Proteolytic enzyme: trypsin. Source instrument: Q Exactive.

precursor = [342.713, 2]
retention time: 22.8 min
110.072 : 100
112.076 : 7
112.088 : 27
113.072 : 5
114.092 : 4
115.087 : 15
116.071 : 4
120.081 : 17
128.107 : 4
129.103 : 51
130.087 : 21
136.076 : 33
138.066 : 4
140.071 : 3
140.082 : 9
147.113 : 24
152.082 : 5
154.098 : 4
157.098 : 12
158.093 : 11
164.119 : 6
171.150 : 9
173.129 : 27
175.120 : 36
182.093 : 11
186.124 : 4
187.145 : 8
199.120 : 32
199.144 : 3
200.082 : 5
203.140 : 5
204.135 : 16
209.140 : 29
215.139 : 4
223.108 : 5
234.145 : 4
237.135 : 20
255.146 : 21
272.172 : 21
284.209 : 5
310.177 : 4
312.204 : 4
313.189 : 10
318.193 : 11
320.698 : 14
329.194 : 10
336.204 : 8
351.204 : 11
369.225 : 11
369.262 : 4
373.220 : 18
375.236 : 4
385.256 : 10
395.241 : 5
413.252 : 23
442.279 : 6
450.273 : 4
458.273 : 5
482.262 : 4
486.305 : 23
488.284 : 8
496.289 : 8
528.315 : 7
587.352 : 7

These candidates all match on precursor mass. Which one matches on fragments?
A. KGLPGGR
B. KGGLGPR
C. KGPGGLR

Choice B, KGGLGPR. Matched b and y ions per candidate: 2 for A, 6 for B and 2 for C.

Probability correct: 0.98
Interpreted peaks:
* 112.088 = imm. R-NH3
* 158.093 = y_1-NH3
* 175.120 = y_1
* 186.124 = b_2
* 255.146 = y_2-NH3
* 272.172 = y_2
* 329.194 = y_3
* 385.256 = a_5
* 395.241 = b_5-H2O
* 413.252 = b_5
* 442.279 = y_4